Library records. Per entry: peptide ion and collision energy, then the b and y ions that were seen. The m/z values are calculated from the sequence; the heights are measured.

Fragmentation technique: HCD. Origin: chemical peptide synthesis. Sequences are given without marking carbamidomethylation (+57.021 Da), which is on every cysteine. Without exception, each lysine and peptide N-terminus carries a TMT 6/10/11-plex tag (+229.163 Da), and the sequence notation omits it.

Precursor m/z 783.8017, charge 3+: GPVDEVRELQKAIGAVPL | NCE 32
  229.155 / 100 "y2"
  287.192 / 4 "b1"
  328.223 / 4 "y3"
  491.780 / 2 "b7++"
  556.301 / 2 "b8++"
  598.340 / 17 "b4"
  727.382 / 15 "b5"
  812.011 / 17 "y13++"
  855.501 / 2 "b11++"
  876.533 / 7 "y14++"
  891.020 / 4 "b12++"
  934.046 / 2 "y15++"
  947.562 / 6 "b13++"
  976.073 / 7 "b14++"
  982.552 / 7 "b7"
  983.580 / 6 "y16++"
  1011.591 / 35 "b15++"
  1032.107 / 2 "y17++"
  1061.125 / 43 "b16++"

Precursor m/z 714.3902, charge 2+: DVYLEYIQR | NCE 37
  175.119 / 46 "y1"
  303.178 / 8 "y2"
  345.197 / 59 "b1"
  416.262 / 24 "y3"
  444.266 / 34 "b2"
  579.325 / 45 "y4"
  607.329 / 60 "b3"
  708.367 / 9 "y5"
  720.413 / 46 "b4"
  821.452 / 24 "y6"
  849.456 / 100 "b5"
  984.515 / 30 "y7"
  1012.519 / 35 "b6"
  1083.583 / 42 "y8"
  1125.603 / 7 "b7"

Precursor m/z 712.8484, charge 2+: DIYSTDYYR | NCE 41
  175.119 / 66 "y1"
  338.182 / 12 "y2"
  345.197 / 93 "b1"
  458.281 / 48 "b2"
  484.211 / 10 "y7++"
  501.246 / 100 "y3"
  616.273 / 6 "y4"
  621.345 / 37 "b3"
  708.377 / 17 "b4"
  717.320 / 4 "y5"
  804.352 / 7 "y6"
  809.424 / 6 "b5"
  924.451 / 90 "b6"
  967.416 / 15 "y7"
  1080.500 / 40 "y8"
  1087.515 / 7 "b7"

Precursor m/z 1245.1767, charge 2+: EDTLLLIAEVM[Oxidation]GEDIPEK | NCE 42
  359.213 / 14 "b1"
  376.276 / 43 "y1"
  474.240 / 55 "b2"
  505.318 / 5 "y2"
  575.287 / 53 "b3"
  602.371 / 100 "y3"
  688.371 / 75 "b4"
  715.455 / 22 "y4"
  801.456 / 83 "b5"
  830.482 / 4 "y5"
  914.540 / 52 "b6"
  959.525 / 2 "y6"
  1016.546 / 4 "y7"
  1027.624 / 17 "b7"
  1098.661 / 9 "b8"
  1227.703 / 4 "b9"

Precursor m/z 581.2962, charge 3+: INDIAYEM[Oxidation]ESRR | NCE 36
  166.114 / 2 "y2++"
  175.119 / 26 "y1"
  209.630 / 18 "y3++"
  274.151 / 4 "y4++"
  343.254 / 8 "b1"
  347.669 / 5 "y5++"
  418.252 / 4 "y3"
  457.297 / 9 "b2"
  493.722 / 1 "y7++"
  547.295 / 3 "y4"
  572.324 / 100 "b3"
  585.782 / 8 "y9++"
  685.408 / 32 "b4"
  694.330 / 1 "y5"
  700.317 / 2 "y11++"
  756.445 / 55 "b5"
  784.385 / 3 "b11++"
  823.373 / 1 "y6"
  919.509 / 11 "b6"
  986.436 / 1 "y7"
  1048.551 / 9 "b7"